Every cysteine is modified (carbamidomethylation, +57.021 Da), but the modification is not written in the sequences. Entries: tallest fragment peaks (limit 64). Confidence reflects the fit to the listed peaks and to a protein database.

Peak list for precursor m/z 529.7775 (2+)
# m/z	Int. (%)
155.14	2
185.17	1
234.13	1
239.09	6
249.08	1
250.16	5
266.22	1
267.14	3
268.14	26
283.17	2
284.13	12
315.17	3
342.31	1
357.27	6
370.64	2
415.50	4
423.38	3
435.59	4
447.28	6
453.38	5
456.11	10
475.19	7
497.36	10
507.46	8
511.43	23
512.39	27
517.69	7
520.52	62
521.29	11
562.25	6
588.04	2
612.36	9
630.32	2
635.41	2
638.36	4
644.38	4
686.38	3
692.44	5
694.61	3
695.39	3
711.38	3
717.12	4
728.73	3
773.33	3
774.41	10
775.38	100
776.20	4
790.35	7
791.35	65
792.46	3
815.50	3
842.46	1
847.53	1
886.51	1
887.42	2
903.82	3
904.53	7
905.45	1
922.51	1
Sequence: FK(+8.01)YDNDIK(+8.01)
Confidence: secure
Modifications: a heavy SILAC label on K2 and a heavy SILAC label on K8 | Molecular formula: C36[13C]12H71N7[15N]4O15 | Explained intensity: 66% | Bonds covered: 6 of 7 | From protein: Probable glycine dehydrogenase (decarboxylating) subunit 2 (gcvPB, A6QH79) | Precursor neutral mass: 1057.540 Da | Order not shown by the fragments: N5-D6
Assigned peaks: 155.14 -> y1, 268.14 -> y2, 497.36 -> y4, 612.36 -> y5, 775.38 -> y6, 456.11 -> y7^2, 284.13 -> b2, 447.28 -> b3, 562.25 -> b4, 791.35 -> b6, 904.53 -> b7, 250.16 -> y2-18, 266.22 -> b2-18, 267.14 -> b2-17, 773.33 -> b6-18, 774.41 -> b6-17, 887.42 -> b7-17, 520.52 -> prec-18^2, 776.20 -> y6 isotope, 792.46 -> b6 isotope, 905.45 -> b7 isotope

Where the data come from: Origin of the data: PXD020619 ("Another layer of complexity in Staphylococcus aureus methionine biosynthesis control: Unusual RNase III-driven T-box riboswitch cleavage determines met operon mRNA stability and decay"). Source species: Staphylococcus aureus subsp. aureus str. Newman. The peptides result from digestion with trypsin. Expect fragment mass errors of up to 0.5 m/z.